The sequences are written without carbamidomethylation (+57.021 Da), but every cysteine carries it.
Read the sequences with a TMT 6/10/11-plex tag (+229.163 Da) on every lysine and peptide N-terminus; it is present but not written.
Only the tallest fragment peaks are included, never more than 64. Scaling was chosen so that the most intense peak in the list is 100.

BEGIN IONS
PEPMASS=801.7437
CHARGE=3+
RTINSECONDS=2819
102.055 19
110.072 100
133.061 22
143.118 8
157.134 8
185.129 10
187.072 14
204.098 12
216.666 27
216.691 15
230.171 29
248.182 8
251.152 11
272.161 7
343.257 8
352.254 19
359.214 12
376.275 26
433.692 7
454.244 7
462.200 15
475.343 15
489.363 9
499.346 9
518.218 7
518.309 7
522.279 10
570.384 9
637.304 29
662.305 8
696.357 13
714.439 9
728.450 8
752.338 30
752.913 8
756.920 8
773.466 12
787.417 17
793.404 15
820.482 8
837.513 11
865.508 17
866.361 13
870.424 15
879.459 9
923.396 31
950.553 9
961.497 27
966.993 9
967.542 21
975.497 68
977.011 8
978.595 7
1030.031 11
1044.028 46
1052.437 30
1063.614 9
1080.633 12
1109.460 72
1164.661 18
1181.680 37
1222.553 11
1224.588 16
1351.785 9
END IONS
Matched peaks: y1 +N = 133.06; y2 +A = 204.10; y4 +HL = 454.24; y7 +RPL = 820.48; y8 +F = 967.54; y9 +I = 1080.63; y10 +T = 1181.68; y12 +GI = 1351.79; b1 +E = 359.21; b2 +Y = 522.28; b3 +D = 637.30; b4 +D = 752.34; b6 +NG = 923.40; b7 +E = 1052.44; b8 +G = 1109.46; b9 +I = 1222.55; b13^2 = 870.42; b15^2 +PL = 975.50; b16^2 +H = 1044.03; y2-NH3 = 187.07; y9-NH3 = 1063.61; y10-NH3 = 1164.66; b15-NH3^2 = 966.99; int. LA-CO = 157.13; int. LA = 185.13; int. LH = 251.15; int. GIT = 272.16; int. TIFR = 518.31; immonium E = 102.06; immonium H = 110.07; whole tag = 230.17
Leading candidate: EYDDNGEGITIFRPLHLAN - 99%
Modifications: only the fixed ones | Calculated monoisotopic mass: 2402.2069 Da | Mass error: +1.0 ppm | Matched intensity: 64% | Bonds covered: 16 of 18 | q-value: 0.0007 | Source protein: Protein disulfide-isomerase A3 (Pdia3, P11598) | Taxon: Rattus norvegicus | Neutral mass: 2402.209 Da | Specificity: one end was not made by the enzyme

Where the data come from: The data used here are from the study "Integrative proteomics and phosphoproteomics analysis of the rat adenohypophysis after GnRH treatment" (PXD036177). Sampled organism(s): Rattus norvegicus. Sample conditions: material: adenohypophysis; multiplexed conditions: negative control and GnRH (gonadorelin) treated. Peptides were produced with trypsin as the protease. Instrument: Q Exactive HF, HCD.